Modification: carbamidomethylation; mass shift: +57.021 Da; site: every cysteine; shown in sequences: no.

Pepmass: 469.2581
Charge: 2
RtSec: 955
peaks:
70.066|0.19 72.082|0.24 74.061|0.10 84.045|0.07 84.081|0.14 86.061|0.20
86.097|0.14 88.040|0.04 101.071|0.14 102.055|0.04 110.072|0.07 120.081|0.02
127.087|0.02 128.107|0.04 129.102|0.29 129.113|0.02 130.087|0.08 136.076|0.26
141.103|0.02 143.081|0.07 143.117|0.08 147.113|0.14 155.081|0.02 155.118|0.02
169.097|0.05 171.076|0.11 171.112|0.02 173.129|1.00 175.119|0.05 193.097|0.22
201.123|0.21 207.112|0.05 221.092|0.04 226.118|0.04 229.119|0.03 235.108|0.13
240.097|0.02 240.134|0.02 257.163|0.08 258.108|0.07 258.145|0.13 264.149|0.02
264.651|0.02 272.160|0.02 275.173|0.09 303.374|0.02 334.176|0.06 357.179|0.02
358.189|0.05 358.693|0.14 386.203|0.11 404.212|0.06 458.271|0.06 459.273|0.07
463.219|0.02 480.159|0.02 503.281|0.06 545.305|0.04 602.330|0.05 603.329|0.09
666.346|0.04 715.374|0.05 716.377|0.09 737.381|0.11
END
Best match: TVAYVEQK (confidence 0.99)
Modified residues: none
Elemental formula: C42H68N10O14
Error: +10.7 ppm
Matched intensity: 65%
Bond coverage: 6 of 7
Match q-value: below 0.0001
Protein's organism: Felis catus
Observed mass: 936.502 Da
Order taken from the database: T1-V2
Peak labels:
y_1	147.113
y_2	275.173
y_3	404.212
y_4	503.281
y_5	666.346
y_6	737.381
b_2	201.123
b_3	272.160
y_1-18	129.102
y_1-17	130.087
y_2-18	257.163
y_2-17	258.145
y_3-18	386.203
a_1	74.061
a_2	173.129
int VA-28	143.117
int VA	171.112
int AY-28	207.112
int VE	229.119
int AY	235.108
int EQ-18	240.097
int EQ	258.108
int VAY	334.176
int VEQ	357.179
int AYVE	463.219
imm. V	72.082
imm. E-18	84.045
imm. K-17	84.081
imm. Q	101.071
imm. E	102.055
imm. Y	136.076

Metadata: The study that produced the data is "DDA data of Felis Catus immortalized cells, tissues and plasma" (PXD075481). Sampled organism(s): Felis catus. Conditions of this sample: material: brain tissue; health: healthy. Peptides were generated by digestion with trypsin. Fragmentation by HCD; spectra measured on Q Exactive HF.